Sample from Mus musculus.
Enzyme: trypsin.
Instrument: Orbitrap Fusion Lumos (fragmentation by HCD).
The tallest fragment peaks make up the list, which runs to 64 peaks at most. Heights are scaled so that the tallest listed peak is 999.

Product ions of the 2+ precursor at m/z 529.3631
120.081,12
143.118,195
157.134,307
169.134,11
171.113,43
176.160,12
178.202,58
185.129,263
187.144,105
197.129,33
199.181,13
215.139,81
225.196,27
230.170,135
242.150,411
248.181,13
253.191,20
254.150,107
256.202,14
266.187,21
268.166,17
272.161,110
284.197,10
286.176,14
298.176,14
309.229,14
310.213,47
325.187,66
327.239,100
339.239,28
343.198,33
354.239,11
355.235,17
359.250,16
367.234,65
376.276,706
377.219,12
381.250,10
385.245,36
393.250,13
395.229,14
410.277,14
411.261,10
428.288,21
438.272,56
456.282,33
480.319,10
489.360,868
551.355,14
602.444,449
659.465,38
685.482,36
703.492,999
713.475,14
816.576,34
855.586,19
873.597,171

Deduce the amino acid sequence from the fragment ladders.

The precursor's neutral mass is 1056.712 Da, given m/z 529.3631 and charge 2+.

The y-ion series, read from the C-terminus, with a start of 19.018 (water plus a proton):
y1 376.276: +357.258 = K(+229.16)
y2 489.360: +113.084 = L/I
y3 602.444: +113.084 = L/I
y4 703.492: +101.048 = T
y5 816.576: +113.084 = L/I
y6 873.597: +57.021 = G
Subtract the last y ion from the whole peptide (MH+): 184.12 = perhaps A + L/I (order unknown)

b series, N-terminal residue first, counted from a proton (1.007):
b2 185.129: +184.122 = perhaps A + L/I (order unknown)
b3 242.150: +57.021 = G
b4 355.235: +113.085 = L/I
b5 456.282: +101.047 = T
Difference between MH+ less water and the last b ion: 583.43 = a gap that this step does not resolve

The steps fix [gap 184.122]GLTLLK(tmt), where a mass stands for residues that they leave open. L = Leu or Ile.

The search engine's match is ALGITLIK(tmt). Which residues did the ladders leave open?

184.122: AL, 184.121 by calculation
Calculated mass 1056.711 Da; observed 1056.712 Da.

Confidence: firm
Matched peaks: 143.118 [int. LG-CO], 157.134 [a2], 171.113 [int. LG], 185.129 [b2], 187.144 [int. IT-CO], 197.129 [int. IT-H2O], 215.139 [int. IT], 230.170 [tag ion], 242.150 [b3], 254.150 [int. GIT-H2O], 272.161 [int. GIT], 284.197 [int. LGI], 327.239 [a4], 355.235 [b4], 359.250 [y1-NH3], 376.276 [y1], 385.245 [int. LGIT], 428.288 [a5], 438.272 [b5-H2O], 456.282 [b5], 489.360 [y2], 551.355 [b6-H2O], 602.444 [y3], 685.482 [y4-H2O], 703.492 [y4], 816.576 [y5], 855.586 [y6-H2O], 873.597 [y6]